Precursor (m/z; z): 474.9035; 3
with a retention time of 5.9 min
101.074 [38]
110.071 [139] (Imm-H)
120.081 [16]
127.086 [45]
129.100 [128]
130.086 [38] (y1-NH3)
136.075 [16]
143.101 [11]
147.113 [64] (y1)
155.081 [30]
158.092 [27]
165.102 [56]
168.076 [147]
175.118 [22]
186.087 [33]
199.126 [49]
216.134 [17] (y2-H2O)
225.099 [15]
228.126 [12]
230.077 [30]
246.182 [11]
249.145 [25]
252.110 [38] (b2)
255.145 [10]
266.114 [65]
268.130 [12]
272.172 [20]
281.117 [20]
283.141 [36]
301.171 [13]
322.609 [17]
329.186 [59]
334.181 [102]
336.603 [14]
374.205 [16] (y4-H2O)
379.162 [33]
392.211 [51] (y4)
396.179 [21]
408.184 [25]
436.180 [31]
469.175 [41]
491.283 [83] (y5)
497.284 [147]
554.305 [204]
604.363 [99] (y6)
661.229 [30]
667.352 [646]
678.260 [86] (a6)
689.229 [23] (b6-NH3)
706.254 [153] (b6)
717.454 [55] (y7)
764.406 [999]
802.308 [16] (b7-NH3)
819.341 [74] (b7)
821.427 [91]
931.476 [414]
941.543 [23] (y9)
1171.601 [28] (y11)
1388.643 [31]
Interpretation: NHDDSHLIVGTSK, probability 99%
PTMs: none | Formula: C59H95N19O22 | Share of listed intensity explained: 21% | Bond coverage: 7 of 12 | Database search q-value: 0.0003 | Residues the ladder does not order: N1-H2, S5-H6, G10-S12

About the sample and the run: Proteins were subjected to digestion with trypsin.